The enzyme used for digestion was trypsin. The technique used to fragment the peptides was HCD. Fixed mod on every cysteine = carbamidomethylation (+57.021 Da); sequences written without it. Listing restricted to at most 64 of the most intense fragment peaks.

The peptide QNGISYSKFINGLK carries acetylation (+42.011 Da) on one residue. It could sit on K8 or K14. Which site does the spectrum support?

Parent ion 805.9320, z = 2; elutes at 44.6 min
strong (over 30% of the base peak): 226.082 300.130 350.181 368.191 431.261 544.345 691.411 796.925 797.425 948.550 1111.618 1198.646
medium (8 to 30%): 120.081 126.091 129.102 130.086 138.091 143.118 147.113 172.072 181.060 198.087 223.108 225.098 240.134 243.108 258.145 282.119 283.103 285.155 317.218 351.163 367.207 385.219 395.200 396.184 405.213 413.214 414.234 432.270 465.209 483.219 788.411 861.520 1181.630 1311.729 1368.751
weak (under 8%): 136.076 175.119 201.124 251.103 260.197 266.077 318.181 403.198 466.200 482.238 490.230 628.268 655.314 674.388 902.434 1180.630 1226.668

With the modification at K8, the peptide reads QNGISYSK(+42.01)FINGLK. It is K8, and not K14, that fits y3 at 317.218, y5 at 544.345 and y6 at 691.411.

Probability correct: 0.90
Marked peaks: 1198.646 = y10; 797.425 = parent-H2O^2 isotope; 796.925 = parent-H2O^2; 948.550 = y8; 431.261 = y4; 300.130 = b3; 1111.618 = y9; 691.411 = y6; 226.082 = b2-NH3; 544.345 = y5; 243.108 = b2; 283.103 = b3-NH3; 861.520 = y7; 317.218 = y3; 147.113 = y1; 126.091 = imm. K(ac)-NH3; 1368.751 = y12; 396.184 = b4-NH3; 282.119 = b3-H2O; 285.155 = internal NGI; 413.214 = b4; 483.219 = b5-NH3; 258.145 = internal SK(+42.01); 129.102 = y1-H2O; 414.234 = y4-NH3; 225.098 = b2-H2O; 172.072 = internal NG; 143.118 = imm. K(ac); 240.134 = internal SK(+42.01)-H2O; 395.200 = b4-H2O; 120.081 = imm. F; 385.219 = a4; 405.213 = internal SK(+42.01)F; 223.108 = internal SY-CO; 130.086 = y1-NH3; 1311.729 = y11; 136.076 = imm. Y; 260.197 = y2; 902.434 = b8-H2O; 201.124 = internal IS; 482.238 = b5-H2O; 1180.630 = y10-H2O; 318.181 = internal K(+42.01)F; 674.388 = y6-NH3; 251.103 = internal SY